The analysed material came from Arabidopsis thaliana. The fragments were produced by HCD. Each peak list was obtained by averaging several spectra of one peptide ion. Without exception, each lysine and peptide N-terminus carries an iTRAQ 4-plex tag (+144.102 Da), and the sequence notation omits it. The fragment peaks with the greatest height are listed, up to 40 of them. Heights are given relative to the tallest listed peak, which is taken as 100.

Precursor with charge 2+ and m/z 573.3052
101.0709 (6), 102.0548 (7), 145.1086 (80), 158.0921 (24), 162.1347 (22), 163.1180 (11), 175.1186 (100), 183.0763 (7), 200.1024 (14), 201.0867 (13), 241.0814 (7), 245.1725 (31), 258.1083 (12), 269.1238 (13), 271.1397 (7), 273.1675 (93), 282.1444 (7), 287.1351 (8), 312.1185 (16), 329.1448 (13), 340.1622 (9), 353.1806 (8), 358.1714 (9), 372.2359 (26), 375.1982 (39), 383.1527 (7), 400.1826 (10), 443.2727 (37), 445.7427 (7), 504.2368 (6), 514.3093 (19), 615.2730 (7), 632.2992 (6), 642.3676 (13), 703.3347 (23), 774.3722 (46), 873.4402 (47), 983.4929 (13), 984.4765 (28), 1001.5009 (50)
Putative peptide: QVAAQEAER [high, 99%]
PTMs: only the fixed ones; Chemical formula: C44[13C]3H80N15[15N]O17; Calculated monoisotopic mass: 1144.5958 Da; Intensity explained: 78%; Cleavages seen: 7 of 8
Explained peaks: 175.1186 [y(1)]; 375.1982 [y(3)]; 504.2368 [y(4)]; 632.2992 [y(5)]; 703.3347 [y(6)]; 774.3722 [y(7)]; 873.4402 [y(8)]; 273.1675 [b(1)]; 372.2359 [b(2)]; 443.2727 [b(3)]; 514.3093 [b(4)]; 642.3676 [b(5)]; 158.0921 [y(1)-NH3]; 287.1351 [y(2)-NH3]; 358.1714 [y(3)-NH3]; 615.2730 [y(5)-NH3]; 245.1725 [a(1)]; 183.0763 [internal EA-H2O]; 200.1024 [internal AQ]; 201.0867 [internal EA]; 258.1083 [internal QE]; 271.1397 [internal AAQ]; 329.1448 [internal AQE]; 400.1826 [internal AAQE]; 101.0709 [immonium Q]; 102.0548 [immonium E]; 145.1086 [intact tag]